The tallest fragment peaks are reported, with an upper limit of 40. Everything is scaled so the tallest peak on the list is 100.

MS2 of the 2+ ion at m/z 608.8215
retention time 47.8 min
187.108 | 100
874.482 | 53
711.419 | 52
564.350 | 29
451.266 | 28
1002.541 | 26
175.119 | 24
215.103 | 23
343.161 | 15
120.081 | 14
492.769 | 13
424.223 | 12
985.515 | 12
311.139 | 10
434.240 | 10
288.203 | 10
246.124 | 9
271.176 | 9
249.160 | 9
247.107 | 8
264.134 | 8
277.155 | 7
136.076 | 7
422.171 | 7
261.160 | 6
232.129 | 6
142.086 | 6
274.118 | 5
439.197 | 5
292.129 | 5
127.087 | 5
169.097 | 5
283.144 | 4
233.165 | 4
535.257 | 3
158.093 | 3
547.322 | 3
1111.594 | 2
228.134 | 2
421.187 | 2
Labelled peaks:
175.119,y1 +R
288.203,y2 +I
451.266,y3 +Y
564.350,y4 +L
711.419,y5 +F
874.482,y6 +Y
1002.541,y7 +Q
215.103,b2 +DV
343.161,b3 +Q
158.093,y1-NH3
271.176,y2-NH3
434.240,y3-NH3
547.322,y4-NH3
985.515,y7-NH3
187.108,a2
228.134,internal VQ
233.165,internal FL-CO
249.160,internal LY-CO
261.160,internal FL
264.134,internal QY-CO
277.155,internal LY
283.144,internal YF-CO
292.129,internal QY
311.139,internal YF
424.223,internal YFL
439.197,internal QYF
120.081,Imm-F
136.076,Imm-Y
Best match: DVQYFLYIR
Estimated confidence: almost certain, 99%
Elemental formula: C59H85N13O15
Calculated monoisotopic mass: 1215.6288 Da
Mass error: -0.3 ppm
Intensity explained: 87%
Bonds covered: 7 of 8
Precursor neutral mass: 1215.628 Da

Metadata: Sample conditions: run type: standard. Fragmented using HCD. These are synthetic peptides, not a digest.